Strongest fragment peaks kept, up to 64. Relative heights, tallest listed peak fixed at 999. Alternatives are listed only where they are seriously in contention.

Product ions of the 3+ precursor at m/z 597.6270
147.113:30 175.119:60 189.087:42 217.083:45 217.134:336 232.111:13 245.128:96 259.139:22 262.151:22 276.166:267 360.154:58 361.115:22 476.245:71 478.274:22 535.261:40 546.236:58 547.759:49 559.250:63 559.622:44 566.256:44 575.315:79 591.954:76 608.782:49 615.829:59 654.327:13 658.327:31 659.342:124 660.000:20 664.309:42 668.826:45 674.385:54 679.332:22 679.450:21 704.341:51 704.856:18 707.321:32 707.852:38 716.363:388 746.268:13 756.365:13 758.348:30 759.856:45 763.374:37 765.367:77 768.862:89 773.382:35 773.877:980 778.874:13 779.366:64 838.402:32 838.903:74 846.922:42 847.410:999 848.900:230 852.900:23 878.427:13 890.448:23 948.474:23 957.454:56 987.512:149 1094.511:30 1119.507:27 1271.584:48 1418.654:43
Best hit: PFDNSSRPSQ[Deamidated]VVAETR (confidence 99%)
Modifications: deamidation on Q10; Molecular formula: C75H119N23O28; Monoisotopic mass: 1789.8595 Da; Precursor error: -0.2 ppm; Intensity explained: 73%; Bond coverage: 11 of 15; Order not shown by the fragments: S6-R7, P8-Q10, A13-E14
Ions assigned:
147.113 30 n/a
175.119 60 y1
189.087 42 int(SQ[Deamidated]-CO)
217.083 45 int(SQ[Deamidated])
217.134 336 a2
232.111 13 n/a
245.128 96 b2
259.139 22 y2-NH3
262.151 22 n/a
276.166 267 y2
360.154 58 b3
361.115 22 n/a
476.245 71 y4
478.274 22 n/a
535.261 40 n/a
546.236 58 n/a
547.759 49 n/a
559.250 63 b10²⁺
559.622 44 n/a
566.256 44 n/a
575.315 79 y5
591.954 76 p-NH3³⁺
608.782 49 b11²⁺
615.829 59 y11²⁺
654.327 13 n/a
658.327 31 n/a
659.342 124 y12²⁺
660.000 20 n/a
664.309 42 n/a
668.826 45 n/a
674.385 54 y6
679.332 22 n/a
679.450 21 n/a
704.341 51 n/a
704.856 18 n/a
707.321 32 n/a
707.852 38 y13-NH3²⁺
716.363 388 y13²⁺
746.268 13 n/a
756.365 13 n/a
758.348 30 n/a
759.856 45 n/a
763.374 37 n/a
765.367 77 y14-NH3²⁺
768.862 89 n/a
773.382 35 n/a
773.877 980 y14²⁺
778.874 13 n/a
779.366 64 n/a
838.402 32 y15-H2O²⁺
838.903 74 y15-NH3²⁺
846.922 42 n/a
847.410 999 y15²⁺
848.900 230 n/a
852.900 23 n/a
878.427 13 n/a
890.448 23 n/a
948.474 23 n/a
957.454 56 n/a
987.512 149 y9
1094.511 30 n/a
1119.507 27 n/a
1271.584 48 n/a
1418.654 43 n/a

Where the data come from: Material from Homo sapiens was analysed. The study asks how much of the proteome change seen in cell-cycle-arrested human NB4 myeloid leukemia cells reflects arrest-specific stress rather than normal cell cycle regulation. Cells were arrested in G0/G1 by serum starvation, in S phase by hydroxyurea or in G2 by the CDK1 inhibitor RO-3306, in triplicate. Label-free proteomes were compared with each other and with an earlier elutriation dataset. Conditions of this sample: strain: NB4; material: cells; medium: RPMI-1640; method: label-free nanoLC-MS/MS, Q Exactive, Top10 HCD. Precursors were fragmented using HCD.